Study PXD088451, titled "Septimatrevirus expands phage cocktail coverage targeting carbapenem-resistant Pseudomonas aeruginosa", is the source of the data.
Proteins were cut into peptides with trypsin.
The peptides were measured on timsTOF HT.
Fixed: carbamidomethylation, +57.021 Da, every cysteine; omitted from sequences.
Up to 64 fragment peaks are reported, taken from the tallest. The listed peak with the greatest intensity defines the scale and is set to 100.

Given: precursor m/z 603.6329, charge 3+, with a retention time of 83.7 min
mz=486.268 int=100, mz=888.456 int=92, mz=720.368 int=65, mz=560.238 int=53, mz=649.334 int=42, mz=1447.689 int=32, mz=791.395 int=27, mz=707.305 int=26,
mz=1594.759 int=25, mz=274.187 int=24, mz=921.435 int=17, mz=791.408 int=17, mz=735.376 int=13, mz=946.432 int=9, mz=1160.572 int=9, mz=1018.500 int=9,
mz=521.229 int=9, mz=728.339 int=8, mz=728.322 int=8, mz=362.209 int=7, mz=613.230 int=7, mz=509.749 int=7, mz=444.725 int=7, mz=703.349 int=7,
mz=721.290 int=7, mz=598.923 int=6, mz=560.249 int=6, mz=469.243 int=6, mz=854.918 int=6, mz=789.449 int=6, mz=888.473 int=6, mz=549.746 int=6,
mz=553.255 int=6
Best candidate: TLFPEFADPAAYPDVR (high)
Calculated mass: 1807.8781 Da
Precursor mass error: -0.7 ppm
Matched intensity: 78%
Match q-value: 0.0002
Source protein: Uncharacterized protein (A0A6M4BD11)
Observed mass: 1807.877 Da
Residues the ladder does not order: T1-L2, P4-F6, A7-D8, P13-D14, V15-R16
Fragment assignments:
mz,ion
486.268,y4
888.456,y8
720.368,y6
560.238,internal PEFAD
649.334,y5
1447.689,y13
1594.759,y14
274.187,y2
921.435,b8
791.408,y7
735.376,b6
1160.572,b11
1018.500,b9
362.209,b3
444.725,y8++
703.349,y6-NH3
469.243,y4-NH3